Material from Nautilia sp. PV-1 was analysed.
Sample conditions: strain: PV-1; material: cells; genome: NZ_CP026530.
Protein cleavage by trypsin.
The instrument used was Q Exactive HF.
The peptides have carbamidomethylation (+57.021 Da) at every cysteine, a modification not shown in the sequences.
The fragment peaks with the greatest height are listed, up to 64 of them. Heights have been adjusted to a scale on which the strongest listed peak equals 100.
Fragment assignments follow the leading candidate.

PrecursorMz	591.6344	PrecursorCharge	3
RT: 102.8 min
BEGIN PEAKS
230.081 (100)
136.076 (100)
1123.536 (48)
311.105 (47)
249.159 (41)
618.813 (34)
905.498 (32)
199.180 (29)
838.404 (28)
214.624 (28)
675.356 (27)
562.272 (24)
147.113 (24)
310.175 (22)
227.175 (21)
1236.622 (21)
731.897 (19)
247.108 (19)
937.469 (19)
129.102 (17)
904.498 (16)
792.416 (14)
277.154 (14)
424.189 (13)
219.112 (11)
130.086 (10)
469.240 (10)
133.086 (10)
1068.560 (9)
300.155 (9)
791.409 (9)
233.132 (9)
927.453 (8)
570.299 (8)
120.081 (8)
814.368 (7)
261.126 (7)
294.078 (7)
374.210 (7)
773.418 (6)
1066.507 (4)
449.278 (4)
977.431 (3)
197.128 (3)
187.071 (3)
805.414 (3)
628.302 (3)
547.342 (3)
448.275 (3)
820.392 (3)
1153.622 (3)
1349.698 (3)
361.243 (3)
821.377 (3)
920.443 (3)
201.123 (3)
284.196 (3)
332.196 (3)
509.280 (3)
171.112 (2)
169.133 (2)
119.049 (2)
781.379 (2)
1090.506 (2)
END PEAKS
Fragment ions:
147.113 → y1
310.175 → y2
781.379 → y6
838.404 → y7
937.469 → y8
469.240 → y8++
1066.507 → y9
1123.536 → y10
562.272 → y10++
1236.622 → y11
618.813 → y11++
1349.698 → y12
675.356 → y12++
731.897 → y13++
805.414 → y14++
311.105 → b2
424.189 → b3
129.102 → y1-H2O
130.086 → y1-NH3
820.392 → y7-H2O
821.377 → y7-NH3
920.443 → y8-NH3
773.418 → y14-CH4SO++
247.108 → b2-CH4SO
570.299 → precursor-CH4SO+++
171.112 → internal-LG
187.071 → internal-GE
199.180 → internal-IL-CO
227.175 → internal-IL
233.132 → internal-M(+15.99)I-CO
261.126 → internal-M(+15.99)I
284.196 → internal-LLG
300.155 → internal-LGE
374.210 → internal-M(+15.99)IL
136.076 → immonium Y
Assignment: YM(+15.99)ILLGEVGGREEYK
P(correct): 99%
Calculated mass: 1771.8815 Da
Intensity explained: 63%
Cleavages seen: 11 of 14
Order taken from the database: G10-E13